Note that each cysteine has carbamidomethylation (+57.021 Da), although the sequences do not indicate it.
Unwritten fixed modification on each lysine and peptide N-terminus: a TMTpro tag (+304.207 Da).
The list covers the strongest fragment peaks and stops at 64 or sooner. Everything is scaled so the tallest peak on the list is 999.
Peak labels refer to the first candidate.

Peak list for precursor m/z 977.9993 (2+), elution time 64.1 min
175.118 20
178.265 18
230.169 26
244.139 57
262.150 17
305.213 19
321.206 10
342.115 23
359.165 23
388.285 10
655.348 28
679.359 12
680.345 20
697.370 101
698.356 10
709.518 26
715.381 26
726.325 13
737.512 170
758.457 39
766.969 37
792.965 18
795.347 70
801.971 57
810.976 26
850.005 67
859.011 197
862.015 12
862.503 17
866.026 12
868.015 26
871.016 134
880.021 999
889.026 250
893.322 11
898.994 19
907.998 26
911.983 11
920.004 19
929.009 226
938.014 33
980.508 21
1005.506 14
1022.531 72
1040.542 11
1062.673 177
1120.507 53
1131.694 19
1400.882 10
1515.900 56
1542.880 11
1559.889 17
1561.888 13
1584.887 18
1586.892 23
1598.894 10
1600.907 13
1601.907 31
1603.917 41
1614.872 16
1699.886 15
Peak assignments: 175.12 y1 +R, 342.12 y2 +S(ph), 726.33 y5 +LRD, 893.32 y6 +S(ph), 737.51 b1 +K, 1062.67 b4 +PID, 244.14 y2-H3PO4, 359.17 y3-H3PO4, 795.35 y6-H3PO4, 1120.51 y9-H3PO4, 1131.69 b5-H3PO4, 1400.88 b7-H3PO4, 1515.90 b8-H3PO4, 758.46 b8-H3PO4++, 709.52 a1, 929.01 precursor-H3PO4++, 305.21 whole tag
First choice: KPIDS(ph)LRDS(ph)R - probable
Mods: phosphorylation on S5 and phosphorylation on S9
Precursor mass error: -4.9 ppm
Intensity explained: 28%
Bond coverage: 5 of 9
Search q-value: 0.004
Order not shown by the fragments: P2-D4, L6-D8

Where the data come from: Digestion: trypsin. Fragmentation technique: HCD.